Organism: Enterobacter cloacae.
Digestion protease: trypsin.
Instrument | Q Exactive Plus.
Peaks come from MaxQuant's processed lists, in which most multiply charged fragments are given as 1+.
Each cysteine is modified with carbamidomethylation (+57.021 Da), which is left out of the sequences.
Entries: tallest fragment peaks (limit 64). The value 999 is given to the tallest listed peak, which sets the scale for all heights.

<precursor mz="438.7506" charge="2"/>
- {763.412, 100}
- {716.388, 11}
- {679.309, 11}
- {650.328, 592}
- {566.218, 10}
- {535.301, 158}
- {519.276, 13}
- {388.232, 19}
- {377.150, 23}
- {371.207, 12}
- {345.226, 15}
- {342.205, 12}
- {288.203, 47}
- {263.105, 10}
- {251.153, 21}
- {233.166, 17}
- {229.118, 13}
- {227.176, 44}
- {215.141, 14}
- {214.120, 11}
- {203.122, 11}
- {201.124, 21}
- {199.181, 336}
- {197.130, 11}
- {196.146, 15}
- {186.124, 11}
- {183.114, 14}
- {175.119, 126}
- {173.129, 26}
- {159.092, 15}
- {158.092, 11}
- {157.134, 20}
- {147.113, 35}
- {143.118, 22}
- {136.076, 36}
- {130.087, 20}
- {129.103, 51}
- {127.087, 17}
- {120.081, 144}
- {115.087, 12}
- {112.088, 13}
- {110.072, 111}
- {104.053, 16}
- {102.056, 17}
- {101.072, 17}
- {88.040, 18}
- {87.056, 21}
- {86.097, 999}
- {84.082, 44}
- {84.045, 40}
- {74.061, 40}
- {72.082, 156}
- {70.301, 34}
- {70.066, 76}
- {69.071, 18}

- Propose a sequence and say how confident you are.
  LIDFNVR
Probability: 0.95

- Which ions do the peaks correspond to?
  {"72.082": "immonium V", "86.097": "immonium L/I", "87.056": "immonium N", "88.040": "immonium D", "112.088": "immonium R-NH3", "120.081": "immonium F", "158.092": "y1-NH3+", "175.119": "y1+", "186.124": "internal NV-CO", "199.181": "a2+", "201.124": "internal ID-CO", "214.120": "internal NV", "227.176": "b2+", "229.118": "internal ID", "263.105": "internal DF", "342.205": "b3+", "371.207": "y3-NH3+", "377.150": "internal DFN", "388.232": "y3+", "535.301": "y4+", "650.328": "y5+", "763.412": "y6+"}

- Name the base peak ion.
  m/z 86.097 is labelled immonium L/I, which refers to the immonium ion of leucine or isoleucine.